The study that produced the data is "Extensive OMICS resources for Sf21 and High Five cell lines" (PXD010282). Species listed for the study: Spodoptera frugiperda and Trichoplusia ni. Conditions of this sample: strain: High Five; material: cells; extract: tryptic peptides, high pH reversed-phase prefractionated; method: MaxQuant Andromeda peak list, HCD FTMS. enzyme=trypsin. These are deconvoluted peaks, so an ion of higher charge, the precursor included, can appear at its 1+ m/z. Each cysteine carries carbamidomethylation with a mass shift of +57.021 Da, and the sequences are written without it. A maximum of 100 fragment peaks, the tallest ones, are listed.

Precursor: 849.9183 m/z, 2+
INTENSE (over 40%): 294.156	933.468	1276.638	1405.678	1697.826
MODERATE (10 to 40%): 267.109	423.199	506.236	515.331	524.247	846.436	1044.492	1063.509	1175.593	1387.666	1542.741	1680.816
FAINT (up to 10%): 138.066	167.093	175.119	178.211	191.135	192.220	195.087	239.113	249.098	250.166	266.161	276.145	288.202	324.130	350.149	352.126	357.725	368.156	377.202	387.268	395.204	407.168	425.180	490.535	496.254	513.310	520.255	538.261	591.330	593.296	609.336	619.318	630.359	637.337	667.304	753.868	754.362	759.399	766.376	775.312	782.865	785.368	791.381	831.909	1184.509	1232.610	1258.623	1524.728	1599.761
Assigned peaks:
167.093	int. GH-28
175.119	y1
195.087	int. GH
239.113	int. HE-28
249.098	int. HE-18
266.161	a3
267.109	int. HE
276.145	b3-18
288.202	y2
294.156	b3
324.130	int. GHE
350.149	int. HET-18
368.156	int. HET
387.268	y3
395.204	a4
423.199	b4
425.180	int. GHET
496.254	a5
506.236	b5-18
515.331	y4
524.247	b5
609.336	a6
619.318	b6-18
630.359	y5
637.337	b6
759.399	y6
766.376	b7
791.381	y14-18(2+)
846.436	y7
933.468	y8
1044.492	y9-18
1175.593	y10
1184.509	b11
1258.623	y11-18
1276.638	y11
1387.666	y12-18
1405.678	y12
1524.728	b14
1542.741	y13
1599.761	y14
Rank 1: VGHETIESSEDQVLR
Chance of being right: 0.99
Modified residues: none; Chemical formula: C70H115N21O28; Matched intensity: 79%; Cleavages seen: 14 of 14; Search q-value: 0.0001; Source protein: Vinculin (LOC113497872, A0A7E5VYM8); Location: 56-70; Measured neutral mass: 1697.822 Da